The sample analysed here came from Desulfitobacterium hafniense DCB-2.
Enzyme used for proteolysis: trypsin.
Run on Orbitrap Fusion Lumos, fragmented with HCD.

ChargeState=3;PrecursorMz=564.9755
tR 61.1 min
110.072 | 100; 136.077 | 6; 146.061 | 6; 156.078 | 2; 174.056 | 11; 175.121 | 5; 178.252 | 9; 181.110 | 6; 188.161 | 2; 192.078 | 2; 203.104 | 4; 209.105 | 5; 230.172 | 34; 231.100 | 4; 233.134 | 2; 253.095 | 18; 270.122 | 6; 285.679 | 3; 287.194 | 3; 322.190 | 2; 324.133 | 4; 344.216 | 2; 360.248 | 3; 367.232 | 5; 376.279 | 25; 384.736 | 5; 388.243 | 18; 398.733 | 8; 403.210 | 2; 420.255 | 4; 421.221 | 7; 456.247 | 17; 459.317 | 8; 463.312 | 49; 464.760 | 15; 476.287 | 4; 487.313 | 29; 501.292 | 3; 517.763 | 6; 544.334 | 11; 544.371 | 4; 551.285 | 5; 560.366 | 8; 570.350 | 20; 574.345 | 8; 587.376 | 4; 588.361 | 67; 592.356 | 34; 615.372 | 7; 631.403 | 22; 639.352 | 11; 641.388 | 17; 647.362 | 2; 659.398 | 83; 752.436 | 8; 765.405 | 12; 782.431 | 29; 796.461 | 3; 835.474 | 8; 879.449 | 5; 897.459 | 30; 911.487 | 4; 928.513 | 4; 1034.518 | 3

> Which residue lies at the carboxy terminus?
That is lysine (K).

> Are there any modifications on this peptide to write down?
Yes, record a TMT 6/10/11-plex tag on the N-terminus, oxidation to kynurenine on W8 and a TMT 6/10/11-plex tag on K11.

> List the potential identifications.
(tmt)-GTVTAHDW(kyn)ESK(tmt)
Certainty: fairly confident

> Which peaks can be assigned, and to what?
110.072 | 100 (immonium H); 136.077 | 6 (none); 146.061 | 6 (none); 156.078 | 2 (none); 174.056 | 11 (none); 175.121 | 5 (none); 178.252 | 9 (none); 181.110 | 6 (int. AH-CO); 188.161 | 2 (none); 192.078 | 2 (none); 203.104 | 4 (none); 209.105 | 5 (int. AH); 230.172 | 34 (whole tag); 231.100 | 4 (none); 233.134 | 2 (none); 253.095 | 18 (int. HD); 270.122 | 6 (none); 285.679 | 3 (none); 287.194 | 3 (b1); 322.190 | 2 (none); 324.133 | 4 (int. AHD); 344.216 | 2 (none); 360.248 | 3 (a2); 367.232 | 5 (none); 376.279 | 25 (y1); 384.736 | 5 (none); 388.243 | 18 (b2); 398.733 | 8 (b6++); 403.210 | 2 (none); 420.255 | 4 (none); 421.221 | 7 (none); 456.247 | 17 (b7++); 459.317 | 8 (a3); 463.312 | 49 (y2); 464.760 | 15 (none); 476.287 | 4 (none); 487.313 | 29 (b3); 501.292 | 3 (none); 517.763 | 6 (y6++); 544.334 | 11 (none); 544.371 | 4 (none); 551.285 | 5 (b8++); 560.366 | 8 (a4); 570.350 | 20 (b4-H2O); 574.345 | 8 (y3-H2O); 587.376 | 4 (none); 588.361 | 67 (b4); 592.356 | 34 (y3); 615.372 | 7 (none); 631.403 | 22 (a5); 639.352 | 11 (none); 641.388 | 17 (b5-H2O); 647.362 | 2 (none); 659.398 | 83 (b5); 752.436 | 8 (none); 765.405 | 12 (y4-NH3); 782.431 | 29 (y4); 796.461 | 3 (b6); 835.474 | 8 (none); 879.449 | 5 (y5-H2O); 897.459 | 30 (y5); 911.487 | 4 (b7); 928.513 | 4 (none); 1034.518 | 3 (y6)

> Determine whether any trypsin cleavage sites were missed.
The peptide contains none.

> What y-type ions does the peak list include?
y1, y2, y3, y4, y5 and y6.